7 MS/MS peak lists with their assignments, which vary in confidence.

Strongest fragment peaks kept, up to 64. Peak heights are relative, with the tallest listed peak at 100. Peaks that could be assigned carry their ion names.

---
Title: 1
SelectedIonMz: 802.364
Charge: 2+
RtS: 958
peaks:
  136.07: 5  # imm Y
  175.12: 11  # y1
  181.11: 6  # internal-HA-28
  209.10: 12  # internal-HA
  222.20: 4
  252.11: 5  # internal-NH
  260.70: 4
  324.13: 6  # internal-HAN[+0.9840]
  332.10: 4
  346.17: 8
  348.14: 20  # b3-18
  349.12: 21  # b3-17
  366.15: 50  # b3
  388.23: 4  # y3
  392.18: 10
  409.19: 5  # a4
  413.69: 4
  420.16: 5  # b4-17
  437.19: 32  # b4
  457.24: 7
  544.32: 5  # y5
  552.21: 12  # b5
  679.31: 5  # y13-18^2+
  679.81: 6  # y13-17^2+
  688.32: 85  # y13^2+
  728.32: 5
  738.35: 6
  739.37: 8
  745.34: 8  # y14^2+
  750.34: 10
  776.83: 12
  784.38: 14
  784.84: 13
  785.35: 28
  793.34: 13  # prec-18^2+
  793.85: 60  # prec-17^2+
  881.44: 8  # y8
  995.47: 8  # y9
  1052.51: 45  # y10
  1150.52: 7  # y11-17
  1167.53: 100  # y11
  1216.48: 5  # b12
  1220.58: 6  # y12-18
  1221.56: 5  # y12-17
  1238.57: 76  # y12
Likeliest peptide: NNHAN[+0.9840]GNSSYGVNVR [very strong]
Calculated monoisotopic mass: 1602.7135 Da
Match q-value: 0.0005
Protein: T-complex protein 1 subunit delta (cct-4, P47208)
Order not shown by the fragments: S8-Y10, G11-V12, N13-V14

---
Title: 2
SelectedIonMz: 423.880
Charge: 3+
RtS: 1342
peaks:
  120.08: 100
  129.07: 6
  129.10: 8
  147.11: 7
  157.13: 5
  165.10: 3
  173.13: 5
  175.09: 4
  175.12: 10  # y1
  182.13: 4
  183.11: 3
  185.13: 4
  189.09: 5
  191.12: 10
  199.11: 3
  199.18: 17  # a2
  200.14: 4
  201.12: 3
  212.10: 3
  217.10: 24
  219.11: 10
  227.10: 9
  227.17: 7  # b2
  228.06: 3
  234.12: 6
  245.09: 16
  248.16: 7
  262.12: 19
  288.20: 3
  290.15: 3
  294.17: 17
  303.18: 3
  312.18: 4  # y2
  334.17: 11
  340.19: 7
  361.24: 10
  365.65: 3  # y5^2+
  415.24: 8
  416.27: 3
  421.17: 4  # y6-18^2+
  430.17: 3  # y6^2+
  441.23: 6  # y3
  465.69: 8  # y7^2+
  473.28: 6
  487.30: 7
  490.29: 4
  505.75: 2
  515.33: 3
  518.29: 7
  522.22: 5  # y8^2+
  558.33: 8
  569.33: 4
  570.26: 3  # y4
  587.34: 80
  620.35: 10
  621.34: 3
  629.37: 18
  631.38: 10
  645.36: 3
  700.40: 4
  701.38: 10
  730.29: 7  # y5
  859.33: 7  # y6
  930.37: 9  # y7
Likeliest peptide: ILLAEC[+57.0215]EEHR [strong]
Calculated monoisotopic mass: 1268.6183 Da
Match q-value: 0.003
Protein: Probable small nuclear ribonucleoprotein-associated protein B (snr-2, P91918)
Peptide ends: one end was not made by the enzyme
Order not shown by the fragments: none

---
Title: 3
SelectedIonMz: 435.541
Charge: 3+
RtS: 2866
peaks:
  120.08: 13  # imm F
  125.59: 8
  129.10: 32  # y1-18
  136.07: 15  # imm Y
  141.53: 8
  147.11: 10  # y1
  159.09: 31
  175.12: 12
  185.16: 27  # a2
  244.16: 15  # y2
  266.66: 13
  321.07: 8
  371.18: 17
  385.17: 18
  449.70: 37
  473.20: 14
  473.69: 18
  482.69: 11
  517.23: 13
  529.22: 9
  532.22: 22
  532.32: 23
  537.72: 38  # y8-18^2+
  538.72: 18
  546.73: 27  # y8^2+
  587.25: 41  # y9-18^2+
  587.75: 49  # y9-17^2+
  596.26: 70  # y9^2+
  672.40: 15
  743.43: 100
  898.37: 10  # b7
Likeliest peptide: LVELFEEYPK + a calcium ion in place of two protons (+37.947 Da) (site open) [strong]
Protein: Large ribosomal subunit protein uL10 (rplp-0, Q93572)

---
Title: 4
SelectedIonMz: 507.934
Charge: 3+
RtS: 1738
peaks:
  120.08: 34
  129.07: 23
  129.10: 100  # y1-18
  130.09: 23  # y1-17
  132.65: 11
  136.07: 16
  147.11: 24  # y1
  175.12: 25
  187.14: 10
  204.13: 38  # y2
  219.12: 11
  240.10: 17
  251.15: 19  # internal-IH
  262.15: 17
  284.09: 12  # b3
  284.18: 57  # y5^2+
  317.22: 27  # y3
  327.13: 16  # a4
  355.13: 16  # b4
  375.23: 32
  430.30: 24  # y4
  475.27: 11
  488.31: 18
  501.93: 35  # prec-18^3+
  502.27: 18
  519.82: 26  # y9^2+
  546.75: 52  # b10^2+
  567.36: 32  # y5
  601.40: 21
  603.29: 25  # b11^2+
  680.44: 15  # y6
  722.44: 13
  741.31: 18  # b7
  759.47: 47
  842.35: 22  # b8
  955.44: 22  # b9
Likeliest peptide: [-18.0106]-EGDAEKETIHLLGK [moderate]

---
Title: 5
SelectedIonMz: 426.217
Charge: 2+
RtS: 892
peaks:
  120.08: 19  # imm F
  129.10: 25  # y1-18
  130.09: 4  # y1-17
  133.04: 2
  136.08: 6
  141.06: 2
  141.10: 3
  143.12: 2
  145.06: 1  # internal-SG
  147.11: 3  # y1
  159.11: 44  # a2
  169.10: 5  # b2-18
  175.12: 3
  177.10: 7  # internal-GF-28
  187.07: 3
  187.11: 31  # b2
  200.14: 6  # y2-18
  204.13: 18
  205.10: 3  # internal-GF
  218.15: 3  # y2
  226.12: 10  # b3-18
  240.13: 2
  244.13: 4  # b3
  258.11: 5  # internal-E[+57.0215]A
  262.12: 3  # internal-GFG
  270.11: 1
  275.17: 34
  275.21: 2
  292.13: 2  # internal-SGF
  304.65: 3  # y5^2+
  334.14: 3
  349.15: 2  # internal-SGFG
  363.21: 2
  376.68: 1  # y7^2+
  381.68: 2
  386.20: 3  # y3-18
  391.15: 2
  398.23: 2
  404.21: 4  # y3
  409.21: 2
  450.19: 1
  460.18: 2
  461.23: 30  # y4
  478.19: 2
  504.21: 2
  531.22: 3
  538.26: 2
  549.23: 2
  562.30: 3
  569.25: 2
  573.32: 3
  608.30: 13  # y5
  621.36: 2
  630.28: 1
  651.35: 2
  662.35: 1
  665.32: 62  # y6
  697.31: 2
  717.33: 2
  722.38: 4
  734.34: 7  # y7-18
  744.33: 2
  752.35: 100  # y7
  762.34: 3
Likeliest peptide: VSGFGE[+57.0215]AK [moderate]

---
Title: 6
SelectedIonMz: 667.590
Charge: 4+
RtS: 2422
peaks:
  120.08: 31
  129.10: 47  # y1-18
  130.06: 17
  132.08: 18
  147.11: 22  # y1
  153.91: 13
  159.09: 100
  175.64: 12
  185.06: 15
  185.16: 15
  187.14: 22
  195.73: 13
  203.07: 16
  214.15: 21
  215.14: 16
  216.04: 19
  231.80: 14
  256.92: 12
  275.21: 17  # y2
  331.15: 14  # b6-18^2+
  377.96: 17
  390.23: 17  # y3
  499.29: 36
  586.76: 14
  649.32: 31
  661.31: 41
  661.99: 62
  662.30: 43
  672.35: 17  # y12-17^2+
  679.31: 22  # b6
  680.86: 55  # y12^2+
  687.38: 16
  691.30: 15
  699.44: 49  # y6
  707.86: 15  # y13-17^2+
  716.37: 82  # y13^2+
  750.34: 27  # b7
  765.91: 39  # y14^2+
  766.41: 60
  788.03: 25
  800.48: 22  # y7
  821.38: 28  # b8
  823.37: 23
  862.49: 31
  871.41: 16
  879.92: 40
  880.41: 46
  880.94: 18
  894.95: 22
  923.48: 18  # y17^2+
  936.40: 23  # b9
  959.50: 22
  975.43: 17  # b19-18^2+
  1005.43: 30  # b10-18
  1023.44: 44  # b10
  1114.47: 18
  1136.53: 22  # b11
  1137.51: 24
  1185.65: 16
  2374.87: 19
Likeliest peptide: KYADNSAADSLVAGQM[+15.9949]DLTPLVDKK isolated at M+1 [very strong]
Calculated monoisotopic mass: 2665.3269 Da
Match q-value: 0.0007
Protein: Thioredoxin-like protein (txl-1, G5EES9)
Order not shown by the fragments: K1-S6, G14-L18, P20-V22

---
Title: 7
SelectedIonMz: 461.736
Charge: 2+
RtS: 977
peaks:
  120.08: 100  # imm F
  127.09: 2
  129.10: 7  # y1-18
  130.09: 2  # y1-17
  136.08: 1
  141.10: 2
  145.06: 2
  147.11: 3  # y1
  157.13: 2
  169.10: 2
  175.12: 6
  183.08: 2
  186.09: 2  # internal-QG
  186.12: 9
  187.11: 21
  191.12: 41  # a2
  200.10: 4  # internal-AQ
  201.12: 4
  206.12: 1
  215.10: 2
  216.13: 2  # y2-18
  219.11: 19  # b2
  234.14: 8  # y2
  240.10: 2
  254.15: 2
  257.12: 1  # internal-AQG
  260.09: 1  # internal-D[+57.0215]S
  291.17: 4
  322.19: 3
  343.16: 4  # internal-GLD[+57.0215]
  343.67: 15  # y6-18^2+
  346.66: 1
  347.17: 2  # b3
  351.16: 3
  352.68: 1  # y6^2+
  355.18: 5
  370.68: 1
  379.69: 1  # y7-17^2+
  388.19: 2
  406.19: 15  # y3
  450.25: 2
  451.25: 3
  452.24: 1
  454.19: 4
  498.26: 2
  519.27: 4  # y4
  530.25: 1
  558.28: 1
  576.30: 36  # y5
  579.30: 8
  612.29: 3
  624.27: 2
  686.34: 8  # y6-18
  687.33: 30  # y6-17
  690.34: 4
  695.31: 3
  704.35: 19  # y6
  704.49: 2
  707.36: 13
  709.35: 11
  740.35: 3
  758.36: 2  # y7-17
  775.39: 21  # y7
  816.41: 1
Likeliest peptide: FAQGLD[+57.0215]SK [moderate]

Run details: Sampled organism(s): Caenorhabditis elegans. The sample: material: embryos; treatment: heat stress (26 °C); extract: GFP-Trap immunoprecipitation. The digestion used trypsin. Mass spectrometer Orbitrap Exploris 480, fragmentation HCD.